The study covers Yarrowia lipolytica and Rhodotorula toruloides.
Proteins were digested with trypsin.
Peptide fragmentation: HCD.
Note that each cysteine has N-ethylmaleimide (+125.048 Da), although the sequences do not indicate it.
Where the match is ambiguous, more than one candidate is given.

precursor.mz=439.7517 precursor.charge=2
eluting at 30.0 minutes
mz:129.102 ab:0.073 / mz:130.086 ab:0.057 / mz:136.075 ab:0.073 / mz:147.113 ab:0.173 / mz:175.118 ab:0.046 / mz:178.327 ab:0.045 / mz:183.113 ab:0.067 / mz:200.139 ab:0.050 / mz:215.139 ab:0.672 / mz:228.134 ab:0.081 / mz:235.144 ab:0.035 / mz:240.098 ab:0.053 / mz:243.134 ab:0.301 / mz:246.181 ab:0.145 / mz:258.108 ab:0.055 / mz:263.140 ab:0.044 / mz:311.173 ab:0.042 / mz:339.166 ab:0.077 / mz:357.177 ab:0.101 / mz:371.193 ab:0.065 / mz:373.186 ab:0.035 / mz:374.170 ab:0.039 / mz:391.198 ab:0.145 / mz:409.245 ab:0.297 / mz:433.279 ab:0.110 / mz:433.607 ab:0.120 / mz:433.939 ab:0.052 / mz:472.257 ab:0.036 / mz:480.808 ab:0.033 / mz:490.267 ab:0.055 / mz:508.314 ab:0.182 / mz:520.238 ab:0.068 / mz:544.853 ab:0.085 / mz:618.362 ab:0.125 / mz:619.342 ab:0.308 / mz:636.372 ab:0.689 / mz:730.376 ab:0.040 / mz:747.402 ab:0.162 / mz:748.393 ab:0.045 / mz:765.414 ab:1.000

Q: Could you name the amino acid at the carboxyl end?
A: Lysine, symbol K.

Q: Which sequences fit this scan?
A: IEQVYVK
P(correct): 0.99

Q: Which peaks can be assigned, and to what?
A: [(129.102, "y1-18"), (130.086, "y1-17"), (136.075, "imm(Y)"), (147.113, "y1"), (200.139, "internal QV-28"), (215.139, "a2"), (228.134, "internal QV"), (235.144, "internal VY-28"), (240.098, "internal EQ-18"), (243.134, "b2"), (246.181, "y2"), (258.108, "internal EQ"), (263.140, "internal VY"), (339.166, "internal EQV-18"), (357.177, "internal EQV"), (371.193, "b3"), (391.198, "internal QVY"), (409.245, "y3"), (490.267, "internal QVYV"), (508.314, "y4"), (520.238, "internal EQVY"), (619.342, "y5-17"), (636.372, "y5"), (747.402, "y6-18"), (748.393, "y6-17"), (765.414, "y6")]

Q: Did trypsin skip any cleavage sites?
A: Zero.

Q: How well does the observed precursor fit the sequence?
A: Calc. m/z 439.7527, error -2.4 ppm.

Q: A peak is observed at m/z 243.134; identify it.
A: The ion at m/z 243.134 is b2, corresponding to the first 2 residues (IE), charge 1+.